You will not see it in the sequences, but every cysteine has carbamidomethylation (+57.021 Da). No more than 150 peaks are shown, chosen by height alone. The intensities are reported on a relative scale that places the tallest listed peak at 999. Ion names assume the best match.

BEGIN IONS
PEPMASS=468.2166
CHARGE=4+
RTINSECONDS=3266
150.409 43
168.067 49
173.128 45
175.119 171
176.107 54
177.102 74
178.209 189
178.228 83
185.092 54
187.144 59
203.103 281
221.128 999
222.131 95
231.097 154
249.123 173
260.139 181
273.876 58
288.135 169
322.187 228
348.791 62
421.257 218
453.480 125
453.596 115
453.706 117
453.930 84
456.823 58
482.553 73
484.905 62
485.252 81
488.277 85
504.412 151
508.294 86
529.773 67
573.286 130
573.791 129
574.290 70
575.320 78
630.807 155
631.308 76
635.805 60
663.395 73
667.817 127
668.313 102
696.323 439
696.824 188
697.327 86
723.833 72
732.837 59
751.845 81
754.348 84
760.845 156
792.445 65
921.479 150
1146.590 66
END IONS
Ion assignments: 175.119 y1, 203.103 TE-CO internal, 221.128 a2, 222.131 a2 iso1, 231.097 TE internal, 249.123 b2, 322.187 y2, 421.257 y3, 529.773 y7^2, 573.286 y8^2, 573.791 y8^2 iso1, 574.290 y8^2 iso2, 630.807 y9^2, 631.308 y9^2 iso1, 663.395 y4, 696.323 y10^2, 696.824 y10^2 iso1, 697.327 y10^2 iso2, 751.845 y11-H2O^2, 760.845 y11^2, 792.445 y5, 921.479 y6
Best match: TFTEMDSHEEK(+114.04)VFR
Assignment confidence: almost certain
Mods: a diglycine remnant of ubiquitin on K11; Formula: C80H120N22O28S; Calculated mass: 1868.8363 Da; Cleavages seen: 12 of 13; Order taken from the database: T1-F2

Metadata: Sample source (organism): Homo sapiens. Conditions of this sample: strain: HEK293T; material: cells; extract: K-ε-GG ubiquitin remnant peptide enrichment. Digestion of the proteins employed trypsin. Instrument: Orbitrap Fusion Lumos (fragmentation by HCD).